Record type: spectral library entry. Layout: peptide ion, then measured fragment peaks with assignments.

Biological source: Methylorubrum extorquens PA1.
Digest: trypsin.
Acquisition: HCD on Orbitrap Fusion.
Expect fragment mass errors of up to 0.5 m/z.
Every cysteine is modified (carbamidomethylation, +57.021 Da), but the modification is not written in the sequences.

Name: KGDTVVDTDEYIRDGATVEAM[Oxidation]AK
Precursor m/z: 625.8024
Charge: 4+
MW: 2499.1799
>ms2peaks
129.2|189
136.1|339 <Imm-Y>
185.2|515
217.2|203
372.1|211
436.0|325 <y4+>
465.0|181
484.9|183
501.3|649 <b5+>
502.2|211 <b5+ isotope>
517.7|237
565.4|516 <y5+>
566.5|241 <y5+ isotope>
582.4|382 <b6-H2O+ or y11++>
595.9|181
599.9|377
600.6|324 <b6+>
601.4|184
614.2|355
620.4|432
644.9|211
647.4|181 <y6-NH3+>
689.0|204 <b19+++>
702.6|182
715.4|248 <b7+>
721.0|399 <y13++>
753.9|205
765.9|178
808.6|198
815.5|180
816.9|256
832.6|1000
833.5|464
854.6|213
859.5|222 <b16-H2O++>
868.7|423 <b16++>
910.2|652
911.0|187
919.3|691 <b17++>
942.7|191
Posterior probability: 99%

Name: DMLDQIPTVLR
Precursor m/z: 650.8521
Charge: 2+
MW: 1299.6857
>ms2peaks
157.1|200 <y1-H2O+>
159.2|253
171.0|135
185.1|347
219.0|331 <a2+>
229.1|100 <b2-H2O+>
247.1|430 <b2+>
288.1|98 <y2+>
298.2|329
357.1|206
369.1|142
387.1|114
450.4|87
459.3|166
474.7|97
483.9|89
488.6|86
530.3|122
565.2|94
585.4|1000 <y5+>
586.3|149
599.6|106
603.2|86 <b5+>
641.1|120
642.6|138
645.3|200
646.2|119
677.4|443
678.4|147
687.6|179
698.5|233 <y6+>
716.3|87 <b6+>
790.5|136
800.6|275
826.6|225 <y7+>
904.5|422
914.7|101
941.7|279 <y8+>
942.8|91 <y8+ isotope>
1003.7|96
Posterior probability: 99%

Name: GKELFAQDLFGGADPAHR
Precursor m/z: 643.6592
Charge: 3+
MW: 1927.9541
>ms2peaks
120.1|306 <Imm-F>
129.1|243
185.1|103
186.2|219 <b2+>
199.2|284
213.0|114
227.2|408
240.7|213 <y4++>
295.1|89
315.2|99 <b3+>
382.8|87
391.1|183
428.3|134 <b4+>
439.4|135
480.2|750 <y4+>
481.4|150
487.9|133
575.4|175 <b5+>
583.7|88
592.2|188
595.4|93 <y5+>
625.9|308
626.7|103
634.6|1000
635.5|149
636.2|97
677.8|96 <y13++>
723.4|107 <y7+>
734.4|134
751.5|195 <y14++>
780.5|406 <y8+>
781.6|227 <y8+ isotope>
849.5|334
889.5|191 <b8+>
890.5|91 <b8+ isotope>
927.6|125 <y9+>
928.5|133
948.6|295
1003.5|121
1061.6|372
Posterior probability: 99%